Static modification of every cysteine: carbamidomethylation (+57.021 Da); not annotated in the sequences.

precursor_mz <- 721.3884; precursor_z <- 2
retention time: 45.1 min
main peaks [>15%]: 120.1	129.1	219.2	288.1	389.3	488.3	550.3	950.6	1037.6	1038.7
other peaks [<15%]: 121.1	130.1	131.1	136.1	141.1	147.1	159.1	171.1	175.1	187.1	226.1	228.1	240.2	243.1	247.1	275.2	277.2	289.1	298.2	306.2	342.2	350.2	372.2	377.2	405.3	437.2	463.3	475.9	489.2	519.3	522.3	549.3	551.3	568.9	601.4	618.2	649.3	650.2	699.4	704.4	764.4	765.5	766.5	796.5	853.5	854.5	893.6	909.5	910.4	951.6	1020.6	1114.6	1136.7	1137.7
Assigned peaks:
y1 +K	147.1
y2 +K	275.2
y3 +N	389.3
y4 +V	488.3
y5 +L	601.4
y6 +Y	764.4
y7 +E	893.6
y8 +G	950.6
y8(2+)	475.9
y9 +S	1037.6
y9(2+)	519.3
y10 +V	1136.7
y10(2+)	568.9
b2 +GT	159.1
b3 +F	306.2
b4 +V	405.3
b6 +SG	549.3
y1-18	129.1
y3-17	372.2
y9-17	1020.6
b2-18	141.1
b3-18	288.1
a4	377.2
immonium F	120.1
immonium Y	136.1
y4 M+1	489.2
y6 M+1	765.5
y8 M+1	951.6
y9 M+1	1038.7
y10 M+1	1137.7
Rank 1: GTFVSGEYLVNKK - 0.99
Modifications: none
Error: +0.7 ppm
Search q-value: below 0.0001
Protein match: Interferon-activable protein 204 (Ifi204, P0DOV2)
Precursor neutral mass: 1440.762 Da
Order not shown by the fragments: G1-T2

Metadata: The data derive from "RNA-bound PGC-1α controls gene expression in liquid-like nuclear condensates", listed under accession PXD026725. The sample was taken from Mus musculus. For digestion, trypsin was used. Expect fragment mass errors of up to 0.5 m/z.